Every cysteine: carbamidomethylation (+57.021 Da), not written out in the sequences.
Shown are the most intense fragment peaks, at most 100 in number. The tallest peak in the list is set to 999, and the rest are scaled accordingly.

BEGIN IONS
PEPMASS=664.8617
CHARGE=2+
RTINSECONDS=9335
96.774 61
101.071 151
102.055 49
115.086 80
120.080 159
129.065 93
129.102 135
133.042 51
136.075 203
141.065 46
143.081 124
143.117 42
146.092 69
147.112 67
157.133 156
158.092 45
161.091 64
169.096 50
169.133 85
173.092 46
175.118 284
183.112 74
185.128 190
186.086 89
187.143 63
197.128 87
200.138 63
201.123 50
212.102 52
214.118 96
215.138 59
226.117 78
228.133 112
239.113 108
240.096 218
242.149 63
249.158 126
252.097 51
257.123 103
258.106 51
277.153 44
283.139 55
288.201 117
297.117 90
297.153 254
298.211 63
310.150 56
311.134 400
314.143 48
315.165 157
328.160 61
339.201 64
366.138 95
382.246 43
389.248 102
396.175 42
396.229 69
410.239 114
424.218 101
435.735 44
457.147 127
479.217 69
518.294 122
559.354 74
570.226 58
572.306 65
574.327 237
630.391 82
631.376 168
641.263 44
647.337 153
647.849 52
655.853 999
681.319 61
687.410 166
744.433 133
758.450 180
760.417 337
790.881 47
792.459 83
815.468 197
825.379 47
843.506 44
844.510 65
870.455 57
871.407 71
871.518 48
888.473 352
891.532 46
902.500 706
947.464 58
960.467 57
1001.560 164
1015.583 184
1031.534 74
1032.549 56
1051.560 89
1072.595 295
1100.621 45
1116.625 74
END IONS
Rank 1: QQALQELETIR (0.99)
Modified residues: none; Chemical formula: C56H97N17O20; Error: -0.6 ppm; Bond coverage: 9 of 10; Precursor neutral mass: 1327.709 Da; Order taken from the database: none
Marked peaks:
101.071 → a1
102.055 → E immonium
158.092 → y1-NH3
175.118 → y1
239.113 → b2-H2O
240.096 → b2-NH3
257.123 → b2
288.201 → y2
310.150 → b3-H2O
311.134 → b3-NH3
328.160 → b3
389.248 → y3
424.218 → b4-NH3
435.735 → y7-H2O^2
518.294 → y4
631.376 → y5
655.853 → precursor-H2O^2
681.319 → b6-NH3
760.417 → y6
870.455 → y7-H2O
888.473 → y7
1001.560 → y8
1072.595 → y9
Apparently also in the isolation window: AAATISANASAIIR (2+), giving b2 143.081, b3 214.118, b4 315.165, y5 559.354, y6 630.391, y7 744.433, y8 815.468, y9 902.500, y10 1015.583, y11 1116.625

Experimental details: Conditions of this sample: organism: Synechococcus; treatment: cyanophage infection. Cleaved with trypsin. Spectra were recorded on Q Exactive using HCD fragmentation.